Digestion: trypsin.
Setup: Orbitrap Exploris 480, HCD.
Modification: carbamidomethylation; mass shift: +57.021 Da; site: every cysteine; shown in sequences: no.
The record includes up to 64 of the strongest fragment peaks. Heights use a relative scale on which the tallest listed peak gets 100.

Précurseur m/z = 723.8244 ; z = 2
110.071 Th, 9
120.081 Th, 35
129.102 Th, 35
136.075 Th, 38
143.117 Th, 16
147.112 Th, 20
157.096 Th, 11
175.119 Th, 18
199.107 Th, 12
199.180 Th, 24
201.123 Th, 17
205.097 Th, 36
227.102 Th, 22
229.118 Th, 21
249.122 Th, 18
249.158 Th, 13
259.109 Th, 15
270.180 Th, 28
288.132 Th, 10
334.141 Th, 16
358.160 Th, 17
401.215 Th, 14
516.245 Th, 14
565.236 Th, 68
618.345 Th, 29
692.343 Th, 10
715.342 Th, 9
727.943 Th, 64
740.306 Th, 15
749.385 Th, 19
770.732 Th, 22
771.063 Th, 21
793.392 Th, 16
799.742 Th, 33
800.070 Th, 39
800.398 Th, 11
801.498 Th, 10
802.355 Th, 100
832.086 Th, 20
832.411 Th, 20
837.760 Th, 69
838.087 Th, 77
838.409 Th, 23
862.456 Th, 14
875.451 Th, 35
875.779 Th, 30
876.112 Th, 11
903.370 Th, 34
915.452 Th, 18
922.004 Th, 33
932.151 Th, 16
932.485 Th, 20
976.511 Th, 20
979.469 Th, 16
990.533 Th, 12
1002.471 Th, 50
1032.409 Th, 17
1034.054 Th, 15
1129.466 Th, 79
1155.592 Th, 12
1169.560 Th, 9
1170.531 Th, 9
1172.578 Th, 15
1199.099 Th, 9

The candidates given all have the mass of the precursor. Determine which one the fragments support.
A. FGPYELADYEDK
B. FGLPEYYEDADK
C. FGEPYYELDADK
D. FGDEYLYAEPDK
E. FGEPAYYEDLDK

B, peptide FGLPEYYEDADK. Totals of matched b and y ions: 3 for A, 7 for B, 3 for C, 2 for D and 3 for E.

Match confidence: 99%
Ions assigned: [(120.081, "imm. F"), (129.102, "y1-H2O+"), (136.075, "imm. Y"), (147.112, "y1+"), (205.097, "b2+"), (565.236, "y9++"), (740.306, "y6+"), (903.370, "y7+"), (1032.409, "y8+"), (1129.466, "y9+")]